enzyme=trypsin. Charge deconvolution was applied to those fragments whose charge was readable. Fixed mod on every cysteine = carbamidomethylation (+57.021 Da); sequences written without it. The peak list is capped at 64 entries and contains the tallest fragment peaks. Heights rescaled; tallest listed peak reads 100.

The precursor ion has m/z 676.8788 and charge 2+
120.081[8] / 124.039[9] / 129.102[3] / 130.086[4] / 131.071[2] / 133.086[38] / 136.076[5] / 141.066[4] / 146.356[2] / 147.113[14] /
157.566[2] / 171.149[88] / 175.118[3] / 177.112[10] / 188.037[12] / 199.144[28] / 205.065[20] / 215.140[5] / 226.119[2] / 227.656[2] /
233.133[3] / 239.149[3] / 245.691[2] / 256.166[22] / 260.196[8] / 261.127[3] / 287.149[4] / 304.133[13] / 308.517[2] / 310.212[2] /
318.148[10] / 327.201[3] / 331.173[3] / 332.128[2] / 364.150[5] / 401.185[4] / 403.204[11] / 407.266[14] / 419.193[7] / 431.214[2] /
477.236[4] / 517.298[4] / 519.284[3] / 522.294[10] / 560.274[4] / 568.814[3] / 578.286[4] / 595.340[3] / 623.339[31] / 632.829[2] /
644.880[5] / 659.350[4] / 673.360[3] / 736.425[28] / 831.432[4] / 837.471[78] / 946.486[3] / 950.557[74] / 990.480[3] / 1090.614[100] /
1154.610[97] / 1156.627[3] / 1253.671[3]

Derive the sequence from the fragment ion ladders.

The precursor sits at m/z 676.8788 with charge 2+, so the neutral mass is 1351.743 Da.

y-ion series, C-terminus onward, starting at 19.018 (water plus a proton):
y1 147.113: +128.095 = K
y2 260.196: +113.083 = L/I
y3 407.266: +147.070 = F
y4 522.294: +115.028 = D
y5 623.339: +101.045 = T
y6 736.425: +113.086 = L/I
y7 837.471: +101.046 = T
y8 950.557: +113.086 = L/I
y10 1154.610: +204.053 = a gap that fits G + M(+15.99) (order open)
y11 1253.671: +99.061 = V
From the final y ion to the full peptide (MH+): 99.08 = V

The b ions, taken from the N-terminus, build up from a proton (1.007):
b2 199.144: +198.137 = possibly V + V
b3 256.166: +57.022 = G
b4 403.204: +147.038 = M(+15.99)
b? 946.486: +543.282 = a gap, not read here
Between the last b ion and the whole peptide (MH+ - H2O): 388.25 = a gap, not read here

Result: VVGM[Oxidation]LTITDFIK, 1351.742 Da (calculated). Caveat: nothing in these steps tells L from I.

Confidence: 99%
Annotation: 147.113 y1, 260.196 y2, 407.266 y3, 522.294 y4, 623.339 y5, 736.425 y6, 837.471 y7, 950.557 y8, 1154.610 y10, 1253.671 y11, 199.144 b2, 256.166 b3, 403.204 b4, 946.486 b9, 129.102 y1-H2O, 130.086 y1-NH3, 1090.614 y10-CH4SO, 171.149 a2, 644.880 precursor-CH4SO^2, 205.065 internal GM[Oxidation], 215.140 internal LT, 233.133 internal M[Oxidation]L-CO, 261.127 internal M[Oxidation]L, 304.133 internal VGM[Oxidation], 318.148 internal GM[Oxidation]L, 364.150 internal TDF, 419.193 internal GM[Oxidation]LT, 431.214 internal TITD, 477.236 internal ITDF, 120.081 immonium F